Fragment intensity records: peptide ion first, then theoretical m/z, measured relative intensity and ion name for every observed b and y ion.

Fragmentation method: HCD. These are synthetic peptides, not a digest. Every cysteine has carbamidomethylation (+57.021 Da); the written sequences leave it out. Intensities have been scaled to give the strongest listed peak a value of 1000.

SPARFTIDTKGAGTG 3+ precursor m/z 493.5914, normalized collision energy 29
• 177.087: 210 "y2"
• 185.092: 200 "b2"
• 206.619: 20 "b4²⁺"
• 234.108: 40 "y3"
• 256.129: 40 "b3"
• 280.153: 50 "b5²⁺"
• 330.677: 480 "b6²⁺"
• 353.672: 30 "y8²⁺"
• 362.167: 50 "y5"
• 412.230: 80 "b4"
• 444.732: 140 "b8²⁺"
• 490.262: 190 "y6"
• 495.256: 20 "b9²⁺"
• 559.299: 180 "b5"
• 587.814: 60 "b11²⁺"
• 591.310: 440 "y7"
• 612.323: 120 "y12²⁺"
• 623.333: 30 "b12²⁺"
• 647.841: 1000 "y13²⁺"
• 651.844: 140 "b13²⁺"
• 660.346: 980 "b6"
• 696.367: 490 "y14²⁺"
• 706.337: 980 "y8"
• 819.421: 130 "y9"
• 888.457: 180 "b8"
• 989.505: 70 "b9"

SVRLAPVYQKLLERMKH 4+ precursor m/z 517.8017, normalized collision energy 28
• 156.077: 1000 "y1"
• 264.169: 67 "b5²⁺"
• 312.695: 533 "b6²⁺"
• 362.229: 67 "b7²⁺"
• 443.761: 67 "b8²⁺"
• 449.252: 200 "y10³⁺"
• 463.766: 67 "y7²⁺"
• 514.626: 167 "y12³⁺"
• 527.330: 400 "b5"
• 527.813: 333 "y8²⁺"
• 571.313: 33 "y4"
• 591.842: 233 "y9²⁺"
• 628.380: 100 "b11²⁺"
• 638.377: 767 "b16³⁺"
• 673.374: 500 "y10²⁺"
• 722.908: 100 "y11²⁺"
• 723.451: 400 "b7"
• 771.435: 133 "y12²⁺"
• 886.515: 100 "b8"
• 926.524: 33 "y7"
• 1014.573: 33 "b9"

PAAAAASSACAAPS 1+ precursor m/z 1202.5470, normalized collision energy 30
• 169.097: 160 "b2"
• 203.103: 110 "y2"
• 240.134: 450 "b3"
• 311.171: 740 "b4"
• 382.208: 1000 "b5"
• 453.246: 1000 "b6"
• 540.278: 520 "b7"
• 627.310: 310 "b8"
• 698.347: 210 "b9"
• 858.377: 570 "b10"
• 929.415: 590 "b11"
• 1000.452: 590 "b12"

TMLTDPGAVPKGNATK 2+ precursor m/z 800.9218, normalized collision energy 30
• 147.113: 30 "y1"
• 233.095: 450 "b2"
• 248.160: 20 "y2"
• 346.180: 200 "b3"
• 447.227: 60 "b4"
• 490.262: 40 "y5"
• 520.298: 470 "y11²⁺"
• 562.254: 140 "b5"
• 577.812: 80 "y12²⁺"
• 628.336: 90 "y13²⁺"
• 684.878: 140 "y14²⁺"
• 715.410: 520 "y7"
• 750.398: 20 "y15²⁺"
• 787.365: 50 "b8"
• 814.478: 100 "y8"
• 885.515: 40 "y9"
• 886.434: 60 "b9"
• 942.537: 90 "y10"
• 1039.589: 1000 "y11"
• 1154.616: 130 "y12"
• 1255.664: 140 "y13"
• 1368.748: 60 "y14"

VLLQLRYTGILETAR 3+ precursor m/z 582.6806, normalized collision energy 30
• 175.119: 20 "y1"
• 213.160: 170 "b2"
• 295.169: 20 "y5²⁺"
• 326.244: 10 "b3"
• 347.204: 50 "y3"
• 476.246: 90 "y4"
• 522.814: 10 "b9²⁺"
• 589.330: 130 "y5"
• 590.328: 80 "y10²⁺"
• 646.870: 130 "y11²⁺"
• 710.899: 290 "y12²⁺"
• 759.436: 70 "y7"
• 767.441: 1000 "y13²⁺"
• 823.983: 240 "y14²⁺"
• 860.484: 20 "y8"
• 1023.547: 20 "y9"
• 1044.620: 40 "b9"
• 1157.704: 20 "b10"

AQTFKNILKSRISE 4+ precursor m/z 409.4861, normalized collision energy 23
• 148.060: 17 "y1"
• 200.103: 119 "b2"
• 360.206: 34 "y6²⁺"
• 416.748: 68 "y7²⁺"
• 445.598: 34 "y11³⁺"
• 473.290: 119 "y8²⁺"
• 479.280: 1000 "y12³⁺"
• 496.628: 34 "b13³⁺"
• 504.278: 51 "y4"
• 521.967: 305 "y13³⁺"
• 530.311: 119 "y9²⁺"
• 591.310: 85 "y5"
• 594.359: 85 "y10²⁺"
• 667.893: 34 "y11²⁺"
• 719.405: 51 "y6"

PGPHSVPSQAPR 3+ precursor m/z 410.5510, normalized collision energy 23
• 155.081: 20 "b2"
• 175.119: 30 "y1"
• 195.100: 30 "b4²⁺"
• 236.137: 20 "y4²⁺"
• 238.616: 120 "b5²⁺"
• 272.172: 70 "y2"
• 288.150: 200 "b6²⁺"
• 328.180: 1000 "y6²⁺"
• 336.677: 70 "b7²⁺"
• 343.209: 190 "y3"
• 377.714: 20 "y7²⁺"
• 380.193: 70 "b8²⁺"
• 389.193: 100 "b4"
• 444.222: 30 "b9²⁺"
• 471.267: 200 "y4"
• 476.225: 140 "b5"
• 479.741: 10 "b10²⁺"
• 489.759: 10 "y9²⁺"
• 538.286: 10 "y10²⁺"
• 558.299: 390 "y5"
• 566.797: 20 "y11²⁺"
• 575.294: 290 "b6"
• 655.352: 640 "y6"
• 759.378: 20 "b8"
• 841.453: 20 "y8"

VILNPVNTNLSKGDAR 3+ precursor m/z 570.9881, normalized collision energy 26
• 213.160: 280 "b2"
• 246.156: 190 "y2"
• 326.244: 60 "b3"
• 418.204: 30 "y4"
• 440.287: 40 "b4"
• 481.257: 10 "y9²⁺"
• 538.278: 70 "y10²⁺"
• 587.812: 40 "y11²⁺"
• 633.331: 30 "y6"
• 636.339: 1000 "y12²⁺"
• 693.360: 420 "y13²⁺"
• 746.416: 20 "y7"
• 749.902: 580 "y14²⁺"
• 806.444: 40 "y15²⁺"
• 860.458: 20 "y8"
• 961.506: 30 "y9"
• 1075.549: 50 "y10"
• 1271.670: 20 "y12"

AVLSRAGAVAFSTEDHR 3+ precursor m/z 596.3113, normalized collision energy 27
• 171.113: 300 "b2"
• 175.119: 150 "y1"
• 312.178: 450 "y2"
• 329.151: 100 "y5²⁺"
• 363.716: 100 "b8²⁺"
• 372.667: 250 "y6²⁺"
• 413.251: 250 "b9²⁺"
• 427.205: 100 "y3"
• 446.201: 400 "y7²⁺"
• 448.769: 200 "b10²⁺"
• 481.720: 250 "y8²⁺"
• 556.247: 200 "y4"
• 655.389: 100 "b7"
• 657.295: 500 "y5"
• 726.426: 650 "b8"
• 744.327: 1000 "y6"
• 752.369: 250 "y14²⁺"
• 808.911: 900 "y15²⁺"
• 825.494: 550 "b9"
• 891.396: 650 "y7"
• 896.531: 850 "b10"
• 962.433: 300 "y8"
• 1043.600: 150 "b11"

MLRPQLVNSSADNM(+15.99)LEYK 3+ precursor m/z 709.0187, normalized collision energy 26
• 147.113: 150 "y1"
• 245.132: 40 "b2"
• 310.176: 420 "y2"
• 313.676: 120 "b5²⁺"
• 370.218: 440 "b6²⁺"
• 401.233: 190 "b3"
• 407.194: 20 "y6²⁺"
• 419.752: 490 "b7²⁺"
• 439.219: 150 "y3"
• 464.708: 50 "y7²⁺"
• 476.773: 370 "b8²⁺"
• 498.286: 10 "b4"
• 500.226: 100 "y8²⁺"
• 520.289: 370 "b9²⁺"
• 543.742: 70 "y9²⁺"
• 552.303: 150 "y4"
• 563.805: 60 "b10²⁺"
• 587.258: 70 "y10²⁺"
• 599.324: 40 "b11²⁺"
• 626.344: 310 "b5"
• 644.280: 120 "y11²⁺"
• 656.838: 20 "b12²⁺"
• 693.814: 20 "y12²⁺"
• 699.338: 90 "y5"
• 713.859: 60 "b13²⁺"
• 739.428: 1000 "b6"
• 787.377: 160 "b14²⁺"
• 813.381: 270 "y6"
• 814.385: 70 "y14²⁺"
• 838.497: 820 "b7"
• 843.919: 60 "b15²⁺"
• 862.912: 20 "y15²⁺"
• 908.440: 60 "b16²⁺"
• 928.408: 720 "y7"
• 940.962: 70 "y16²⁺"
• 952.540: 300 "b8"
• 989.972: 20 "b17²⁺"
• 997.504: 30 "y17²⁺"
• 999.445: 640 "y8"
• 1039.572: 90 "b9"
• 1086.477: 390 "y9"
• 1126.604: 60 "b10"
• 1173.509: 310 "y10"
• 1197.641: 40 "b11"
• 1287.552: 390 "y11"

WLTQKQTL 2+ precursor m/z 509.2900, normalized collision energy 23
• 132.102: 80 "y1"
• 233.150: 160 "y2"
• 300.171: 420 "b2"
• 359.708: 30 "y6²⁺"
• 361.208: 20 "y3"
• 393.219: 20 "b6²⁺"
• 401.218: 60 "b3"
• 443.743: 180 "b7²⁺"
• 489.303: 100 "y4"
• 529.277: 30 "b4"
• 617.362: 100 "y5"
• 657.372: 40 "b5"
• 718.409: 1000 "y6"
• 785.430: 130 "b6"
• 831.493: 170 "y7"
• 886.478: 90 "b7"